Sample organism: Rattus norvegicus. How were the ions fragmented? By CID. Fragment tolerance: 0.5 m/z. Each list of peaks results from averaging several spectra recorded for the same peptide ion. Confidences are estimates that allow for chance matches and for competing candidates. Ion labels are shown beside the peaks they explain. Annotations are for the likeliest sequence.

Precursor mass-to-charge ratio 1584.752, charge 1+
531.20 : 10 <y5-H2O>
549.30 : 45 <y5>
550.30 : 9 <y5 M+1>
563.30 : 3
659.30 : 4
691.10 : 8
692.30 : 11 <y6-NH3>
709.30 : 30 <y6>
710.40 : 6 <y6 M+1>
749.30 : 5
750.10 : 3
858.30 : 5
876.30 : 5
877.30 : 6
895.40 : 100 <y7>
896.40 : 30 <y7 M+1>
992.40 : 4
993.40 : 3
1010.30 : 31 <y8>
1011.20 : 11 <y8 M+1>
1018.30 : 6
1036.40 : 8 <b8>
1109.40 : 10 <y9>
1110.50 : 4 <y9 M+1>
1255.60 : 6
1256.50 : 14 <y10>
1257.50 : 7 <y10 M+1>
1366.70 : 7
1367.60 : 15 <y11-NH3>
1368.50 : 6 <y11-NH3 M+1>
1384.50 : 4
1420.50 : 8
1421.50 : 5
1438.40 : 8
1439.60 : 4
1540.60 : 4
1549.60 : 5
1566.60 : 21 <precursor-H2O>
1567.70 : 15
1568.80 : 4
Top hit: SIQFVDWC[+57.0215]PTGFK (secure, 99%)
PTMs: carbamidomethylation on C8
Monoisotopic mass: 1583.7443 Da
Backbone bonds with an ion: 6 of 12